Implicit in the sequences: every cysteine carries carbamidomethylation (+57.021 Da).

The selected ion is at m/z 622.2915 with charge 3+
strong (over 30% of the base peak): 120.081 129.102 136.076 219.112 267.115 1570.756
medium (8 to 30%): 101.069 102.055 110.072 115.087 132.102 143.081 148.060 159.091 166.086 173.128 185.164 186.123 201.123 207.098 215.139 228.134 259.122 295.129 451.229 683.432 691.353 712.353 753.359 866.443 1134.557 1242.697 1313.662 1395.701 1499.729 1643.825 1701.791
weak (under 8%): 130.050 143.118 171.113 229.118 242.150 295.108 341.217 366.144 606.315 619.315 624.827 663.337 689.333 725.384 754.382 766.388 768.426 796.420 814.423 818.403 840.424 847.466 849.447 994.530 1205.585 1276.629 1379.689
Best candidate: YMAADGDFKIKCVAFE (very strong, 99%)
Formula: C84H125N19O25S2
Theoretical neutral mass: 1863.8535 Da
Share of listed intensity explained: 55%
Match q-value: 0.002
Order taken from the database: A4-D5, G6-F8, K11-V13
Explained peaks: 136.08 -> imm. Y; 120.08 -> imm. F; 219.11 -> int AF; 1570.76 -> b14; 267.12 -> a2; 1701.79 -> y15; 1499.73 -> b13; 102.06 -> imm. E; 148.06 -> y1; 115.09 -> int AA-CO; 295.13 -> y2; 143.08 -> int AA; 1313.66 -> y11; 753.36 -> y6; 866.44 -> y7; 130.05 -> y1-H2O; 143.12 -> int VA-CO; 295.11 -> b2; 366.14 -> b3; 171.11 -> int VA; 994.53 -> y8

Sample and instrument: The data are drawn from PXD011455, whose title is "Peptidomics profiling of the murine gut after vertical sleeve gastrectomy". The sample originates from Mus musculus. Conditions of this sample: extract: 80% acetonitrile supernatant, HLB solid phase extraction, reduced and alkylated peptides. Enzyme: none (no digestion step). Mass spectrometer: Q Exactive.